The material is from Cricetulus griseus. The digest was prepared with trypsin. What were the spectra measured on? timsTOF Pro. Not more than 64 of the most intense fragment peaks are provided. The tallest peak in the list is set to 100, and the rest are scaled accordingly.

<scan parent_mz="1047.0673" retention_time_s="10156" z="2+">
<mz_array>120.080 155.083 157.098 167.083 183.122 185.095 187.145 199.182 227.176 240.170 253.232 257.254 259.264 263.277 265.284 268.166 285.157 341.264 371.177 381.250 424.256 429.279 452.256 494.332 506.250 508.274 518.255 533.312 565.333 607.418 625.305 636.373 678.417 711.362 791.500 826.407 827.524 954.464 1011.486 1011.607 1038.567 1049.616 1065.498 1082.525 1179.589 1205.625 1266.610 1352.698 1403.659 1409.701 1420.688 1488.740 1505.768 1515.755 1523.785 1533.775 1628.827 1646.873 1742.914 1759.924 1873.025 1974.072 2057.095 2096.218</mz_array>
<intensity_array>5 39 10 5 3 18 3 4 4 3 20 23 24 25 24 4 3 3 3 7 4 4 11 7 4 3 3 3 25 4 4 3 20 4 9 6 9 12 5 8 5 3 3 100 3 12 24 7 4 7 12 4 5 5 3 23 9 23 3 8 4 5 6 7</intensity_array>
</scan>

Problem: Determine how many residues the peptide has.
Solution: 17 residues.

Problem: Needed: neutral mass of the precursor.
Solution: 2092.120 Da, the result of (m/z minus 1.00728) times 2.

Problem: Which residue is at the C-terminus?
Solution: Residue: threonine (T).

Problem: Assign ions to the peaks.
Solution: 827.524 y8; 1011.607 y10; 826.407 b4; 954.464 b5; 1011.486 b6; 1082.525 b7; 1179.589 b8; 1266.610 b9; 1420.688 b11; 1533.775 b12; 1646.873 b13; 1759.924 b14; 1873.025 b15; 1974.072 b16; 1065.498 b7-NH3; 1403.659 b11-NH3; 1515.755 b12-H2O; 1628.827 b13-H2O; 1742.914 b14-NH3; 1505.768 a12; 1038.567 precursor-NH3++; 155.083 internal-PG; 199.182 internal-LL-CO; 227.176 internal-LL; 268.166 internal-PGL; 381.250 internal-PGLL; 494.332 internal-PGLLI; 565.333 internal-PSPGLL; 607.418 internal-PGLLIL; 120.080 immonium F

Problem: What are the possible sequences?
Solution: [TMTpro]-FMENQGAPSPGLLILTT
Probability: 0.99